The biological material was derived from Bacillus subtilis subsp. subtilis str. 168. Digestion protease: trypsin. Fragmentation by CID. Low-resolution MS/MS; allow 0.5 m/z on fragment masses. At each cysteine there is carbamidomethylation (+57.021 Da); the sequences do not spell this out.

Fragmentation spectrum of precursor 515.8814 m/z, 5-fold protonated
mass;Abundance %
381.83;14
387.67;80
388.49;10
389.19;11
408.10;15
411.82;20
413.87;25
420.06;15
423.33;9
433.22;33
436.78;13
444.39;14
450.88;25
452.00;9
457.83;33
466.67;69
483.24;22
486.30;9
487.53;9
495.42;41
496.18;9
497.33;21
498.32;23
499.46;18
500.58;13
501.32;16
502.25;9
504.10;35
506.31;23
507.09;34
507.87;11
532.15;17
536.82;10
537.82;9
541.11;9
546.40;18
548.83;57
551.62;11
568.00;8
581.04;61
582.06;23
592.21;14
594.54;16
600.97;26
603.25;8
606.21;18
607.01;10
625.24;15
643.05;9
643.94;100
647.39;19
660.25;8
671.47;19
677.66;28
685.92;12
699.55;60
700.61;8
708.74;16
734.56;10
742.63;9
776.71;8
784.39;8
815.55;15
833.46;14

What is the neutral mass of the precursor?
Multiplying (m/z − 1.00728) by 5 gives a neutral mass of 2574.371 Da.

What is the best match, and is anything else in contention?
KAHAAFKHGIVPIICVGETLEER
Confidence in the match: near certain

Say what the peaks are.
387.67 = b11 3+; 408.10 = b4; 433.22 = y3; 457.83 = b13 3+; 495.42 = b14 3+; 546.40 = y4; 548.83 = b15 3+; 581.04 = b11 2+; 643.94 = b18 3+; 647.39 = y5; 685.92 = b13 2+; 742.63 = b14 2+; 833.46 = y7

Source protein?
Triosephosphate isomerase (tpiA, P27876), residues 112 to 134.